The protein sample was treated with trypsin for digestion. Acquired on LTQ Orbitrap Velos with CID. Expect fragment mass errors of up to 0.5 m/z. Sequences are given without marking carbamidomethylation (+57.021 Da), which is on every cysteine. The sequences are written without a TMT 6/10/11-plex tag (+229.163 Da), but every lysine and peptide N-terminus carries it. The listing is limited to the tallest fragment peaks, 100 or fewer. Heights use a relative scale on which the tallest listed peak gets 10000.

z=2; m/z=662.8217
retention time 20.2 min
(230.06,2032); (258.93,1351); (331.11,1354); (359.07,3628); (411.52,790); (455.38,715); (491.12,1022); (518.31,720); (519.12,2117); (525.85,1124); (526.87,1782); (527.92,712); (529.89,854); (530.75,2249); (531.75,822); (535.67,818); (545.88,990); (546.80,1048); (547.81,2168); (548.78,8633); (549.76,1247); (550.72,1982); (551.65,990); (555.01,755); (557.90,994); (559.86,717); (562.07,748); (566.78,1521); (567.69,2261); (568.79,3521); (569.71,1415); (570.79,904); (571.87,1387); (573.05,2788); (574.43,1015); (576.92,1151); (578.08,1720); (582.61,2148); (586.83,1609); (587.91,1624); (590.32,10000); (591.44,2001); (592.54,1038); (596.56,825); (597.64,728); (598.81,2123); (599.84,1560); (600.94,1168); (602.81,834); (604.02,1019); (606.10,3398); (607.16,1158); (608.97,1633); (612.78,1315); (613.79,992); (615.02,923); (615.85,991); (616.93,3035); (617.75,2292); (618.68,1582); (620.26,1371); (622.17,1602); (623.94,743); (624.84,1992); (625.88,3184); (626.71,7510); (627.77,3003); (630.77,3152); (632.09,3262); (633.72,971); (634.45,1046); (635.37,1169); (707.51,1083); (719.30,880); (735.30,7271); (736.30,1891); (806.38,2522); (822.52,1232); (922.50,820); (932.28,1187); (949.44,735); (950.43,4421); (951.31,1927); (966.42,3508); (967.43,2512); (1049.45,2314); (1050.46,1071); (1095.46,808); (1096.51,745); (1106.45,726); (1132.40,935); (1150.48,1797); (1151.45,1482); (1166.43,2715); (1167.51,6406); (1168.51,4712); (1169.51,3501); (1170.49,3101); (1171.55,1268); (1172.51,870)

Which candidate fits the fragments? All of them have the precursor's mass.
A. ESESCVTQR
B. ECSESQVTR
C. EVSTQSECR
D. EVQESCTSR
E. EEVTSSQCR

B fits best.

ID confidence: near certain, 99%
Ions assigned: 331.11 a1, 359.07 b1, 519.12 b2, 590.32 y5, 591.44 y5 iso1, 719.30 y6, 735.30 b4, 736.30 b4 iso1, 806.38 y7, 949.44 y8-17, 950.43 b6, 951.31 b6 iso1, 966.42 y8, 967.43 y8 iso1, 1049.45 b7, 1050.46 b7 iso1, 1150.48 b8, 1151.45 b8 iso1